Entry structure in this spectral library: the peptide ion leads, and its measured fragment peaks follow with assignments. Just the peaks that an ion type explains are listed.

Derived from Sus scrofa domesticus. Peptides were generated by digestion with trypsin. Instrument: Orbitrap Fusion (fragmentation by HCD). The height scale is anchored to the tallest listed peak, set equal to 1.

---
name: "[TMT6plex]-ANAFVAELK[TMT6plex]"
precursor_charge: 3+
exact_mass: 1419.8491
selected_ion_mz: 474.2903
msms:
  102.055: 0.051  # Imm-E
  120.081: 0.600  # Imm-F
  143.118: 0.027  # int. VA-28
  171.112: 0.021  # int. VA
  173.092: 0.074  # int. AE-28
  191.117: 0.013  # int. AF-28
  201.087: 0.068  # int. AE
  219.112: 0.015  # int. AF
  230.170: 0.296  # tag ion
  273.212: 0.037  # a1
  301.207: 0.084  # b1
  359.249: 0.015  # y1-17
  376.275: 0.671  # y1
  387.255: 0.034  # a2
  415.250: 0.378  # b2
  458.292: 0.364  # a3
  486.287: 1.000  # b3
  489.359: 0.427  # y2
  600.391: 0.059  # y3-18
  605.361: 0.261  # a4
  616.330: 0.015  # b4-17
  618.401: 0.166  # y3
  633.354: 0.788  # b4
  689.438: 0.230  # y4
  704.428: 0.044  # a5
  732.422: 0.198  # b5
  788.506: 0.030  # y5
  803.459: 0.075  # b6
  932.500: 0.025  # b7
P(correct): 99%

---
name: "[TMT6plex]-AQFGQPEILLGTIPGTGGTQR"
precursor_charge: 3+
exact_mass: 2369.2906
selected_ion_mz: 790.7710
msms:
  120.081: 0.023  # Imm-F
  158.091: 0.017  # y1-17
  175.119: 0.076  # y1
  186.087: 0.028  # int. GQ
  199.107: 0.116  # int. PE-28
  199.180: 0.041  # int. IL-28
  227.102: 0.513  # int. PE
  227.175: 0.043  # int. IL
  230.170: 0.029  # tag ion
  301.207: 0.038  # b1
  303.177: 0.023  # y2
  312.191: 0.061  # int. TIP
  322.175: 0.018  # int. PEI-18
  340.186: 0.154  # int. PEI
  386.213: 0.023  # y3-18
  387.199: 0.040  # y8(2+)
  429.265: 0.118  # b2
  453.269: 0.024  # int. PEIL
  518.267: 0.029  # y5
  576.334: 0.093  # b3
  633.355: 0.097  # b4
  676.334: 0.049  # y7
  733.419: 0.101  # a5
  755.376: 0.028  # y8-18
  756.364: 0.090  # y8-17
  761.412: 1.000  # b5
  773.388: 0.875  # y8
  886.471: 0.062  # y9
  959.509: 0.031  # a7
  987.508: 0.443  # b7
  1026.530: 0.052  # y11-18
  1044.540: 0.193  # y11
  1072.600: 0.031  # a8
  1100.591: 0.141  # b8
  1139.616: 0.029  # y12-18
  1157.623: 0.050  # y12
  1213.672: 0.047  # b9
P(correct): 85%
Could also be: [TMT6plex]-AQFGQPEILLTGIPGTGGTQR (prob. 10%)

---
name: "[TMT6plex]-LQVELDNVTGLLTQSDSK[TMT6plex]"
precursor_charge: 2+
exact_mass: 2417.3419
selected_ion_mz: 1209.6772
msms:
  230.170: 1.000  # tag ion
  315.258: 0.130  # a1
  343.254: 0.262  # b1
  376.275: 0.323  # y1
  463.307: 0.391  # y2
  471.313: 0.310  # b2
  570.382: 0.129  # b3
  665.361: 0.076  # y4
  671.430: 0.067  # a4
  699.421: 0.143  # b4
  812.500: 0.069  # b5
  894.472: 0.101  # y6
  927.533: 0.152  # b6
  1041.575: 0.075  # b7
  1201.171: 0.075  # p-17(2+)
  1201.665: 0.141  # p-17(2+) 13C
P(correct): 99%

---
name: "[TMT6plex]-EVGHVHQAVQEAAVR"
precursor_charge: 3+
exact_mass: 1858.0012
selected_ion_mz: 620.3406
msms:
  101.071: 0.039  # Imm-Q
  102.055: 0.040  # Imm-E
  110.071: 1.000  # Imm-H
  158.092: 0.044  # y1-17
  175.118: 0.292  # y1
  209.139: 0.079  # int. HV-28
  230.169: 0.228  # tag ion
  237.134: 0.084  # int. HV
  257.160: 0.043  # y2-17
  266.124: 0.171  # int. HQ
  299.170: 0.039  # int. QAV
  326.684: 0.337  # b4(2+)
  328.197: 0.037  # y3-17
  331.217: 0.051  # a1
  337.162: 0.046  # int. HQA
  345.224: 0.036  # y3
  359.212: 0.205  # b1
  376.218: 0.041  # b5(2+)
  416.261: 0.132  # y4
  444.747: 0.232  # b6(2+)
  458.280: 0.089  # b2
  508.777: 0.258  # b7(2+)
  515.302: 0.463  # b3
  535.291: 0.044  # b8-18(2+)
  544.296: 0.119  # b8(2+)
  554.796: 0.089  # y10(2+)
  593.832: 0.042  # b9(2+)
  594.329: 0.048  # b9(2+) 13C
  614.668: 0.050  # p-17(3+)
  624.365: 0.335  # a4
  652.360: 0.913  # b4
  656.340: 0.047  # y6-17
  673.362: 0.291  # y6
  722.379: 0.072  # b11(2+)
  723.433: 0.188  # a5
  751.428: 0.526  # b5
  757.898: 0.047  # b12(2+)
  772.429: 0.315  # y7
  843.466: 0.710  # y8
  888.486: 0.036  # b6
  953.513: 0.073  # y9-18
  954.499: 0.208  # y9-17
  971.524: 0.552  # y9
  1108.582: 0.135  # y10
P(correct): 99%

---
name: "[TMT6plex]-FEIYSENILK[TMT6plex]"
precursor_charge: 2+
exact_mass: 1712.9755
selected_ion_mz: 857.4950
msms:
  120.081: 0.134  # Imm-F
  136.075: 0.216  # Imm-Y
  230.170: 1.000  # tag ion
  349.243: 0.087  # a1
  376.275: 0.598  # y1
  377.238: 0.115  # b1
  478.286: 0.083  # a2
  489.359: 0.317  # y2
  506.281: 0.323  # b2
  591.370: 0.064  # a3
  602.443: 0.088  # y3
  619.364: 0.172  # b3
  716.486: 0.081  # y4
  754.432: 0.038  # a4
  782.428: 0.139  # b4
  845.528: 0.047  # y5
  869.457: 0.044  # b5
  932.560: 0.092  # y6
  998.505: 0.074  # b6
  1095.625: 0.095  # y7
  1112.546: 0.105  # b7
  1208.705: 0.047  # y8
  1225.630: 0.056  # b8
  1338.724: 0.051  # b9
P(correct): 99%

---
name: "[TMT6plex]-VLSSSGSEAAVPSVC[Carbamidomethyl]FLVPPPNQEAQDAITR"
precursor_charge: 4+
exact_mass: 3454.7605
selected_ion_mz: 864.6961
msms:
  120.081: 0.233  # Imm-F
  230.170: 0.553  # tag ion
  266.150: 0.211  # int. VPS-18
  284.161: 0.202  # int. VPS
  329.238: 0.188  # b1
  421.190: 0.328  # int. C[Carbamidomethyl]FL
  442.322: 0.175  # b2
  444.191: 0.234  # int. PSVC[Carbamidomethyl]
  460.288: 0.385  # y4
  670.333: 1.000  # y12(2+)
  703.418: 0.172  # b5
  704.339: 0.245  # int. PSVC[Carbamidomethyl]FL
  718.859: 0.918  # y13(2+)
  760.440: 0.377  # b6
  774.409: 0.273  # y7
  829.461: 0.452  # b7-18
  847.472: 0.264  # b7
  903.457: 0.187  # y8
  976.513: 0.200  # b8
  1047.547: 0.338  # b9
  1118.586: 0.428  # b10
  1217.654: 0.552  # b11
  1242.605: 0.266  # y11
  1436.708: 0.421  # y13
P(correct): 99%